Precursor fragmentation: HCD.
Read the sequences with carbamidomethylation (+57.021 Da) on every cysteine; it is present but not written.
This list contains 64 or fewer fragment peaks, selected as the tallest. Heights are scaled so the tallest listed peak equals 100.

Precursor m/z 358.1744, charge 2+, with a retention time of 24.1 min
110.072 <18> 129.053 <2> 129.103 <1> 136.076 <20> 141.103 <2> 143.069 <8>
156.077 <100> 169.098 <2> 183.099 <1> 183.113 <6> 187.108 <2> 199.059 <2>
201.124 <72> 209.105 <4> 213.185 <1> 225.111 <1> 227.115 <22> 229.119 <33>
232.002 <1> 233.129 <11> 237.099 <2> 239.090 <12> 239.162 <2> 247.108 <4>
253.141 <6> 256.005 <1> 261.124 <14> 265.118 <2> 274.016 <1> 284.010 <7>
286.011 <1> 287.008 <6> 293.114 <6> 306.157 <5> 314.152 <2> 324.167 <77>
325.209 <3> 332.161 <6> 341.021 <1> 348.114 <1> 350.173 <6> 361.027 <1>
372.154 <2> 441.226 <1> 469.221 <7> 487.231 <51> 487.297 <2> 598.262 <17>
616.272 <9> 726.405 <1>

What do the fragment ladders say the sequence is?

The neutral mass calculated from the precursor m/z 358.1744 and charge 2+ is 714.334 Da.

y series, reading in from the C-terminus, initial value water plus a proton (19.018):
y1 156.077: +137.059 = H
y2 227.115: +71.038 = A
y3 324.167: +97.052 = P
y4 487.231: +163.064 = Y
y5 616.272: +129.041 = E
Between the last y ion and the whole peptide (MH+): 99.07 = V

Calculated mass 714.334 Da; matched peptide VEYPAH.

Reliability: high
Marked peaks: 156.077 (y1), 227.115 (y2), 324.167 (y3), 487.231 (y4), 616.272 (y5), 229.119 (b2), 209.105 (y2-18), 306.157 (y3-18), 469.221 (y4-18), 598.262 (y5-18), 201.124 (a2), 141.103 (internal-PA-28), 169.098 (internal-PA), 233.129 (internal-YP-28), 261.124 (internal-YP), 265.118 (internal-EY-28), 293.114 (internal-EY), 332.161 (internal-YPA), 110.072 (Imm-H), 136.076 (Imm-Y)